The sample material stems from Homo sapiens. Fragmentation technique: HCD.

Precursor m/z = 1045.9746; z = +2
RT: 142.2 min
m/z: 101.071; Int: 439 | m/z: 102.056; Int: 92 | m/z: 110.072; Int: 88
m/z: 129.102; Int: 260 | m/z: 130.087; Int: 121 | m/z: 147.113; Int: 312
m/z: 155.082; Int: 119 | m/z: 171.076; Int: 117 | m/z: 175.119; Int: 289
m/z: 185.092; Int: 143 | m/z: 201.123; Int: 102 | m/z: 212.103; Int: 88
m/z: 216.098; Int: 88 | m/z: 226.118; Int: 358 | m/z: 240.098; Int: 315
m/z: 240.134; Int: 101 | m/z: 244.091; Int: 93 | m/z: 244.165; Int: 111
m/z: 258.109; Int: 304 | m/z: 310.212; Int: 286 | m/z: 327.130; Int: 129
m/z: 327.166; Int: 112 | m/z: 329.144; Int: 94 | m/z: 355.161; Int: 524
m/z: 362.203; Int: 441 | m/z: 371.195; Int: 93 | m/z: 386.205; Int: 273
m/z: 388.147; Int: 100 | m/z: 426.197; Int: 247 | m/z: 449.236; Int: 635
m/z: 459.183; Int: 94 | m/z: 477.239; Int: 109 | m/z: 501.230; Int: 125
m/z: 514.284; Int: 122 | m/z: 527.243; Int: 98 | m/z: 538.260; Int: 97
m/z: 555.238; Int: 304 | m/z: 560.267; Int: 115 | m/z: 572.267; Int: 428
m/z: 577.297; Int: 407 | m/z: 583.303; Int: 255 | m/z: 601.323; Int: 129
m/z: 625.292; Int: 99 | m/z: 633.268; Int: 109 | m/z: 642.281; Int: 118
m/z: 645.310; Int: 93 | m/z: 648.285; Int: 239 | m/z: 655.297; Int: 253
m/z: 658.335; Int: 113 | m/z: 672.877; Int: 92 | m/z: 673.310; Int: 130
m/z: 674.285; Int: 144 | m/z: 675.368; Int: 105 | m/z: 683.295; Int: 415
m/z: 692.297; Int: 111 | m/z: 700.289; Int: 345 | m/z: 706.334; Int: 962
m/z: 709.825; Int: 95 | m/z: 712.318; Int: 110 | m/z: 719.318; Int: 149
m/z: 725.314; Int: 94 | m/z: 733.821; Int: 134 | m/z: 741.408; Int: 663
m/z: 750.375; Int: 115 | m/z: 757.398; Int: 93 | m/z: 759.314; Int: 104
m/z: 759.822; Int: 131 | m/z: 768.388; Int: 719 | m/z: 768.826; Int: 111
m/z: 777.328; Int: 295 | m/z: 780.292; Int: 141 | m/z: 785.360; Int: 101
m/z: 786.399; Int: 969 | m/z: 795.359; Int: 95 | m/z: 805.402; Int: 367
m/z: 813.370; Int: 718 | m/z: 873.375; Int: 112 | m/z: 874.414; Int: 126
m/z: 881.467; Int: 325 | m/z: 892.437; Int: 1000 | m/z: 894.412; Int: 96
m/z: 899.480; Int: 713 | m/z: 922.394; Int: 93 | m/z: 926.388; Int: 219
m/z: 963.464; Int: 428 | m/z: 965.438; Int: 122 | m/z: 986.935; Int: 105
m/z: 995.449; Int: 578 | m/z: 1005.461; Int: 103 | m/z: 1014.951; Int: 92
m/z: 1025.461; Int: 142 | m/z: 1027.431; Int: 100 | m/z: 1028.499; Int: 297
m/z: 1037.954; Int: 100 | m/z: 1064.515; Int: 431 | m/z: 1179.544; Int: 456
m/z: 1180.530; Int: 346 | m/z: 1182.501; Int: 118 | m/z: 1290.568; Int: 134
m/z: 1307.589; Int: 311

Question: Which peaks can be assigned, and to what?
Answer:
y1 +K: 147.113
y3 +SQ: 362.203
y4 +S: 449.236
y5 +Q: 577.297
y6 +E: 706.334
y7 +V: 805.402
y8 +S: 892.437
y9 +A: 963.464
y10 +T: 1064.515
y11 +D: 1179.544
y12 +Q: 1307.589
y19(2+): 995.449
b4: 327.166
b6 +EA: 527.243
b10: 1027.431
y1-H2O: 129.102
y1-NH3: 130.087
y5-NH3: 560.267
y8-H2O: 874.414
y12-NH3: 1290.568
y12-H2O(2+): 645.310
y13-NH3(2+): 709.825
y19-NH3(2+): 986.935
b12-NH3: 1182.501
internal PGA: 226.118
internal GAE-H2O: 240.098
internal GAE: 258.109
internal AEQ: 329.144
internal PGAE: 355.161
internal PGAEA: 426.197
internal PGAEAE: 555.238
imm Q: 101.071
imm E: 102.056

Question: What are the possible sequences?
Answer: TPGAEAEQQDTASVEQSSQK (prob. 99%)

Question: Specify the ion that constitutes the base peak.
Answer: The peak at m/z 892.437 is the ion y8, which here means the last 8 residues (SVEQSSQK), charge 1+.